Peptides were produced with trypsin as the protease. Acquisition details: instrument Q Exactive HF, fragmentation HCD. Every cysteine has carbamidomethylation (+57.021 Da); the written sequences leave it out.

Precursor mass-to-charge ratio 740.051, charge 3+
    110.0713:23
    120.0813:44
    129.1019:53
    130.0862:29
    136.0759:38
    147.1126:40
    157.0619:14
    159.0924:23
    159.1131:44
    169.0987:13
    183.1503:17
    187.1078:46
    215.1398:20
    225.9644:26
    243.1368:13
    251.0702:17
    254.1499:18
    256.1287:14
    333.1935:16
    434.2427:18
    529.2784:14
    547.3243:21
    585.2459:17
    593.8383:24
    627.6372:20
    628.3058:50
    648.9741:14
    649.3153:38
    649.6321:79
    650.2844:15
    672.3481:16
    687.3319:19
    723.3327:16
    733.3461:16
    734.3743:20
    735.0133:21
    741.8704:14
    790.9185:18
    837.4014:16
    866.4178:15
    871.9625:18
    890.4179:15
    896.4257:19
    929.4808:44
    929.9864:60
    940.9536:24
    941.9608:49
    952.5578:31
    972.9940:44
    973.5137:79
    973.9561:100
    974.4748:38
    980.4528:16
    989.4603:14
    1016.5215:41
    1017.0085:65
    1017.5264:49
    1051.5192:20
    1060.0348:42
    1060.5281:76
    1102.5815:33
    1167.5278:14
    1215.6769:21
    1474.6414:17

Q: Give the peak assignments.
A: {"147.1126": "y1 +K", "333.1935": "y2 +W", "434.2427": "y3 +T", "547.3243": "y4 +L", "1102.5815": "y10", "1215.6769": "y11 +L", "871.9625": "y16++", "929.4808": "y17++ +N[Deamidated]", "972.9940": "y18++ +S", "1016.5215": "y19++ +S", "1060.0348": "y20++ +S", "187.1078": "b2 +VS", "129.1019": "y1-H2O", "130.0862": "y1-NH3", "1051.5192": "y20-NH3++", "169.0987": "b2-H2O", "256.1287": "b3-H2O", "159.1131": "a2", "734.3743": "parent-NH3+++", "159.0924": "imm. W", "929.9864": "y17++ isotope", "1060.5281": "y20++ isotope"}

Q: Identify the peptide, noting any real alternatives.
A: VSSSN[Deamidated]GEVNKLEGGNVVLTWK [95%]

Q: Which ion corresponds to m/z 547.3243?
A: m/z 547.3243 = y4; the last 4 residues (LTWK), charge 1+.